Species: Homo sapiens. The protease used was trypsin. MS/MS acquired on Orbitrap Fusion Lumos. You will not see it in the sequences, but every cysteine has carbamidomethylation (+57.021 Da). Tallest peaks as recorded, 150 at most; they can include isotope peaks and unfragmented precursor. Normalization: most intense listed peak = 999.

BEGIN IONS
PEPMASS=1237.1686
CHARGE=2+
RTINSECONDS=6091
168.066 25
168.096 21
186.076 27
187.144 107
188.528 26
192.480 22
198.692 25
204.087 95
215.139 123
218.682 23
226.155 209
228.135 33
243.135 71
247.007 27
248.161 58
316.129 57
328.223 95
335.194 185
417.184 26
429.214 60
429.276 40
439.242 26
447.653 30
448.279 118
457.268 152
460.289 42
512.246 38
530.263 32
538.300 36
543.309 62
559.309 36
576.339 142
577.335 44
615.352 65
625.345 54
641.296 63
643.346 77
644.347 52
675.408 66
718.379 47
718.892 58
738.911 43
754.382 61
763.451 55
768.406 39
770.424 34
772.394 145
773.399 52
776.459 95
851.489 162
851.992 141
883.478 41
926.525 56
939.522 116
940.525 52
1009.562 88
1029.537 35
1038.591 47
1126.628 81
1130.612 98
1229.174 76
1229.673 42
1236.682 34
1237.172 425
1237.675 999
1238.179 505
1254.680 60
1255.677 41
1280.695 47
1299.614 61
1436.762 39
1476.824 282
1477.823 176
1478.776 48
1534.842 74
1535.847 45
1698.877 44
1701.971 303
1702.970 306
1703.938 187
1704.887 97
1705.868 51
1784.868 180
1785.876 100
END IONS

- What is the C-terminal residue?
  Lysine, symbol K.

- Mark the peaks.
    187.144 a2
  215.139 b2
  226.155 int PK
  228.135 int QV
  243.135 int LE
  248.161 y2
  316.129 int EW
  328.223 b3
  335.194 y3
  429.214 int LEW
  429.276 a4
  448.279 y4
  457.268 b4
  538.300 int PVNQV
  559.309 y5-NH3
  576.339 y5
  615.352 a5
  625.345 b5-H2O
  643.346 b5
  644.347 b5 M+1
  675.408 y6
  718.379 b12++
  738.911 y13++
  754.382 b6-H2O
  772.394 b6
  773.399 b6 M+1
  776.459 y7
  851.489 y15++
  851.992 y15++ M+1
  939.522 y8
  940.525 y8 M+1
  1038.591 y9
  1237.172 precursor++
  1237.675 precursor++ M+1
  1238.179 precursor++ M+2
  1280.695 y11
  1476.824 y13
  1477.823 y13 M+1
  1534.842 b13
  1535.847 b13 M+1
  1701.971 y15
  1702.970 y15 M+1

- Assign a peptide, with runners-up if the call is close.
  TILEWEPKPVNQVYTVQISTK
Confidence: 99%

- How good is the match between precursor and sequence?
  The deviation from the calculated m/z of 1237.1705 is -1.5 ppm.

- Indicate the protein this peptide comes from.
  Tissue factor (F3, P13726), residues 53 to 73.

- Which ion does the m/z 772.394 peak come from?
  Assignment for m/z 772.394: b6, i.e. the first 6 residues (TILEWE), charge 1+.

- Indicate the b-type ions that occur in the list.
  b2, b3, b4, b5, b6, b12 and b13.